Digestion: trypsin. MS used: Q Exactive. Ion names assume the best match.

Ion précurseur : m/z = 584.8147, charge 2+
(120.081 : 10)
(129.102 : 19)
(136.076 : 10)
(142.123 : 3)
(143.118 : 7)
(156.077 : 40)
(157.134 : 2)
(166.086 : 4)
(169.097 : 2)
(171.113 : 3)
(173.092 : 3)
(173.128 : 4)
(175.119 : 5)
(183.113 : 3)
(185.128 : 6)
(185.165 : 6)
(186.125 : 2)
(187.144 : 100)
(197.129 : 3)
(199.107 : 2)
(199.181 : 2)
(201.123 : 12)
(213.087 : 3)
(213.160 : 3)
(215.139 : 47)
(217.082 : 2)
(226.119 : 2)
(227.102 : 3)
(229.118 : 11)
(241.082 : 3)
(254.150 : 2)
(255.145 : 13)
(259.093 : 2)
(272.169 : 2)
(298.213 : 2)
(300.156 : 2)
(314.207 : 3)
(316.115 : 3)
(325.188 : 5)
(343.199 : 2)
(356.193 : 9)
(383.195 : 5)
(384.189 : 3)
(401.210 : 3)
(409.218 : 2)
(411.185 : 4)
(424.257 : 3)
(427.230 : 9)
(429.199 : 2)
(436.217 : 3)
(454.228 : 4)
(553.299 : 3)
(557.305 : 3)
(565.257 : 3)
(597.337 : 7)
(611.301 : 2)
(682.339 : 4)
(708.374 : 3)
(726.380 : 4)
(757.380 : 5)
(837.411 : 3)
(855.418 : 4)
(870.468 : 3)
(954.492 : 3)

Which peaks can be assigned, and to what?
156.077 [y1 +H], 255.145 [y2 +V], 356.193 [y3 +T], 427.230 [y4 +A], 597.337 [y6 +GL], 726.380 [y7 +E], 855.418 [y8 +E], 954.492 [y9 +V], 215.139 [b2 +TL], 314.207 [b3 +V], 409.218 [y4-H2O], 708.374 [y7-H2O], 837.411 [y8-H2O], 197.129 [b2-H2O], 611.301 [b6-H2O], 187.144 [a2], 143.118 [GL-CO internal], 157.134 [LA-CO internal], 171.113 [GL internal], 173.092 [AT internal], 173.128 [TV-CO internal], 183.113 [TV-H2O internal], 185.128 [LA internal], 185.165 [LV-CO internal], 201.123 [TV internal], 213.160 [LV internal], 229.118 [VE internal], 241.082 [EE-H2O internal], 259.093 [EE internal], 300.156 [EGL internal], 316.115 [EEG internal], 343.199 [GLAT internal], 429.199 [EEGL internal]

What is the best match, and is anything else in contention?
TLVEEGLATVH
Reliability: 99%

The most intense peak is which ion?
The peak at m/z 187.144 is the ion a2, which here means the first 2 residues (TL), charge 1+, minus CO.